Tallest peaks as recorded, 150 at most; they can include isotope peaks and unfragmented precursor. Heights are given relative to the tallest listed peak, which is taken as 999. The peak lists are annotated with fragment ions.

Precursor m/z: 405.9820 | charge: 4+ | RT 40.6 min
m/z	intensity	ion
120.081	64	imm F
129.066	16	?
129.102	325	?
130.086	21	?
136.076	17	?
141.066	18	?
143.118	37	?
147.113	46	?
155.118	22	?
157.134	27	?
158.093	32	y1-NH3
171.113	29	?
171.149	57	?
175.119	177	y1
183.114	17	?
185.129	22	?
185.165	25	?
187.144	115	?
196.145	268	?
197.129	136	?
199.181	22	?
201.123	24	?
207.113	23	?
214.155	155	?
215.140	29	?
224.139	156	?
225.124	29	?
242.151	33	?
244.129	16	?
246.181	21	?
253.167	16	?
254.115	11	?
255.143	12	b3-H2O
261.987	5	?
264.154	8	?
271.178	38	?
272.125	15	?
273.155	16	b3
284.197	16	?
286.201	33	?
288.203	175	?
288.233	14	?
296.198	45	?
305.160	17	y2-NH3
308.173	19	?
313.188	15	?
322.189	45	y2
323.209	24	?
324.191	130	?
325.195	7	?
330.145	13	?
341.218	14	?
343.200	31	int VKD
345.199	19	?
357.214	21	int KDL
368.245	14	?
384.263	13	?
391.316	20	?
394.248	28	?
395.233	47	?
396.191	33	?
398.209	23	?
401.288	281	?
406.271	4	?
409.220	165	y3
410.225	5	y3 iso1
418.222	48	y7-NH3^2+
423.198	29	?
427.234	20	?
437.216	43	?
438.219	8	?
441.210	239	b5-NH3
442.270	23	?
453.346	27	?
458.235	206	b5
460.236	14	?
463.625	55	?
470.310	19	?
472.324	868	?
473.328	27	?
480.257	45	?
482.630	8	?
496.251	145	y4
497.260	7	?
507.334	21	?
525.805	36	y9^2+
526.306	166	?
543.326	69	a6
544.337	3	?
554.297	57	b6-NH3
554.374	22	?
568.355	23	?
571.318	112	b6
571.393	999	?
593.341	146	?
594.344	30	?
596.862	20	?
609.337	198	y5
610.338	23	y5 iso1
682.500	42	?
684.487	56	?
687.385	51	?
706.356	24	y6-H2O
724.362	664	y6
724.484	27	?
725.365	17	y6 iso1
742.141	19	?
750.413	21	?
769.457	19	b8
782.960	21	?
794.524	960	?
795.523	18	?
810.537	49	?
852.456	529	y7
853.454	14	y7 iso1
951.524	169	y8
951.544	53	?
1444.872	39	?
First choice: KSGANIVVKDLSSFR
Confidence in the match: high, 99%
Close rivals: none
Modifications: none | Formula: C71H121N21O22 | Bond coverage: 11 of 14 | Protein match: Glycerol-1-phosphatase (RHR2, Q5A7M9) | Residues: 210-224 | Protein's organism: Candida albicans | Residues whose order the peaks leave open: K1-G3, A4-N5

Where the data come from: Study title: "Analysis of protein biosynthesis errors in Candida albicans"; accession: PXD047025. Material from Candida albicans was analysed. Conditions of this sample: strain: T0; genotype: wild type; material: cells; medium: YPD; time: exponential phase (OD 1.0-1.5). The enzyme used for digestion was trypsin. Acquired on Q Exactive.